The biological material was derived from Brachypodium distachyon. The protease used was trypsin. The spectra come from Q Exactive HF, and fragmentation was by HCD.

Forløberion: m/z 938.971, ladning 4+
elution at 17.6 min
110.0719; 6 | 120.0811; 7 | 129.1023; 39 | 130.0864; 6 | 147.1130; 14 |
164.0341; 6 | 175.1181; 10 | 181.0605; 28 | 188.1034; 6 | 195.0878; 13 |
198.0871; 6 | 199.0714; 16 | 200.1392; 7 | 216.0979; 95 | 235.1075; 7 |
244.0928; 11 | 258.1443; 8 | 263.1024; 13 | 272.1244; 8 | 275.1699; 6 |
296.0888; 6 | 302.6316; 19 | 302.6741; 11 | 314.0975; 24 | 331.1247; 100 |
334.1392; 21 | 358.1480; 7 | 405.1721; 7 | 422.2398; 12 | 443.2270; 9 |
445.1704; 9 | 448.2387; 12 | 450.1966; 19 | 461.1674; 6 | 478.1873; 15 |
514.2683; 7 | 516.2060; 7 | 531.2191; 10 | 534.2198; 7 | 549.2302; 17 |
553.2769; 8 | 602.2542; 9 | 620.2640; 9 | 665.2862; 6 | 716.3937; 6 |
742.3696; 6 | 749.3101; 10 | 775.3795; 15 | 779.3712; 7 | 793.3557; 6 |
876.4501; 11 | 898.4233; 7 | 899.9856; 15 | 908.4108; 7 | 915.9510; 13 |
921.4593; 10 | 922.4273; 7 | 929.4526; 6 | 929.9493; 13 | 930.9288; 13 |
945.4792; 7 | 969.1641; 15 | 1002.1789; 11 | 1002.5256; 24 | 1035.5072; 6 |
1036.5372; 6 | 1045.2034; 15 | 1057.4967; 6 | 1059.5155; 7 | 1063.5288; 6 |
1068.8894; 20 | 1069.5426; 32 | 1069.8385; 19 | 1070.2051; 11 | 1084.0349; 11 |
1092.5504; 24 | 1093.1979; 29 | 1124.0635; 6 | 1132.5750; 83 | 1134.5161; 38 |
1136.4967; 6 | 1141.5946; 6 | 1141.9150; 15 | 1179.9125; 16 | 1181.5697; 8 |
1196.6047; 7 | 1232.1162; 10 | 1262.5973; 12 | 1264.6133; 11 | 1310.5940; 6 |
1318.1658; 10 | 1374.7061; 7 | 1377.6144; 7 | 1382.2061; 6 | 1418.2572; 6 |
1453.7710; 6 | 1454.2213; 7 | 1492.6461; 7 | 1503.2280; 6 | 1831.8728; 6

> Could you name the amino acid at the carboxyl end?
K, lysine.

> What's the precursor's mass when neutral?
In daltons, 3751.855, from (m/z − 1.00728) × 4.

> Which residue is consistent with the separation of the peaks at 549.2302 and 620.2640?
gap=71.0338; residue=alanine (A); residue mass=71.0371

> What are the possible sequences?
SQDFAAEVAAQTAAKPPPAAPLKDDKPEETTETAEK
Estimated probability: 99%
Also possible: n/a

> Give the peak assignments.
b3 at 331.1247 | b2 at 216.0979 | y21++ at 1132.5750 | y1-H2O at 129.1023 | y10 at 1134.5161 | y32+++ at 1092.5504 | b3-NH3 at 314.0975 | internal DFA at 334.1392 | y31+++ at 1068.8894 | a4 at 450.1966 | b5 at 549.2302 | b2-NH3 at 199.0714 | y34+++ at 1179.9125 | y30+++ at 1045.2034 | b4 at 478.1873 | y28+++ at 969.1641 | y1 at 147.1130 | internal DF at 263.1024 | y16++ at 915.9510 | y4 at 448.2387 | y11 at 1262.5973 | y29+++ at 1002.1789 | y20++ at 1084.0349 | internal QD at 244.0928 | b7 at 749.3101 | y23++ at 1232.1162 | b5-H2O at 531.2191 | y25++ at 1318.1658 | b6-H2O at 602.2542 | b6 at 620.2640 | internal AAE at 272.1244 | y2-H2O at 258.1443 | y12 at 1377.6144 | y27+++ at 945.4792 | Imm-F at 120.0811 | y7 at 779.3712 | internal AK at 200.1392 | internal DFAA at 405.1721 | y13 at 1492.6461 | y22++ at 1196.6047 | b31+++ at 1059.5155 | y8 at 908.4108 | internal DF-CO at 235.1075 | y19++ at 1035.5072 | y1-NH3 at 130.0864 | b4-NH3 at 461.1674 | a2 at 188.1034 | y26++ at 1382.2061 | y33+++ at 1141.5946 | y21-NH3++ at 1124.0635 | b2-H2O at 198.0871